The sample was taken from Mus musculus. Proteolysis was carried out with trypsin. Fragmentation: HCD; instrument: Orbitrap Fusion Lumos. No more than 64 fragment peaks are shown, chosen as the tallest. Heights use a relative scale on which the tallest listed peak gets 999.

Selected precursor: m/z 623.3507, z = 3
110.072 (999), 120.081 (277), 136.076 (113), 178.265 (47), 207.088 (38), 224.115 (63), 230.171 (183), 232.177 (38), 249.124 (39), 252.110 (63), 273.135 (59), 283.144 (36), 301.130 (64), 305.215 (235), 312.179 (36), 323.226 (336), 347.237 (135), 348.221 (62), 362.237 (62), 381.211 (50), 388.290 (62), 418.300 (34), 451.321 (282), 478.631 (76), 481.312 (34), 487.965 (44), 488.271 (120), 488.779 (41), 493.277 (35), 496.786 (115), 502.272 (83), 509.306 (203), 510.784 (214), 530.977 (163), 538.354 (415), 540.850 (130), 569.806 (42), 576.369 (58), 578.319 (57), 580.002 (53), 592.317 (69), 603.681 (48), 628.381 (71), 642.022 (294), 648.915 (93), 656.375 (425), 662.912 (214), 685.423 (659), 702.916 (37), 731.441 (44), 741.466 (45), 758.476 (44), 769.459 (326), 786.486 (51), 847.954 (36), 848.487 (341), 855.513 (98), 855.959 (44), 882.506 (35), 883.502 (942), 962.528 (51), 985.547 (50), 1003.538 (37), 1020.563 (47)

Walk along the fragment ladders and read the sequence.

Precursor record: m/z 623.3507 | charge 3+ | neutral mass 1867.030 Da.

y series from the C-terminal end, starting value H2O + H+ (19.018):
y1 451.321: +432.303 = K(+304.21)
y2 538.354: +87.033 = S
y3 685.423: +147.069 = F
y4 848.487: +163.064 = Y
y5 985.547: +137.060 = H
Difference between MH+ and the last y ion: 882.49 = unidentified residues

Stepping through the b ions from the N-terminus, beginning from a proton (1.007):
b1 362.237: +361.230 = G with the terminal +304.21
b2 509.306: +147.069 = F
b3 656.375: +147.069 = F
b4 769.459: +113.084 = L/I
b5 883.502: +114.043 = N
b6 1020.563: +137.061 = H

The matching sequence is [TMTpro]-GFFLNHYFSK[TMTpro], which has a calculated mass of 1867.028 Da. Caveat: nothing in these steps tells L from I.

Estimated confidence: 0.99
Assignments: 110.07 (imm(H)), 883.50 (b5), 685.42 (y3), 656.38 (b3), 538.35 (y2), 848.49 (y4), 769.46 (b4), 451.32 (y1), 120.08 (imm(F)), 305.22 (tag ion), 510.78 (b6++), 509.31 (b2), 136.08 (imm(Y)), 855.51 (a5), 502.27 (b6-NH3++), 628.38 (a3), 592.32 (b7++), 301.13 (internal HY), 252.11 (internal NH), 224.12 (internal NH-CO), 362.24 (b1), 273.14 (internal HY-CO), 985.55 (y5), 1020.56 (b6), 741.47 (a4), 1003.54 (b6-NH3), 493.28 (y5++), 481.31 (a2)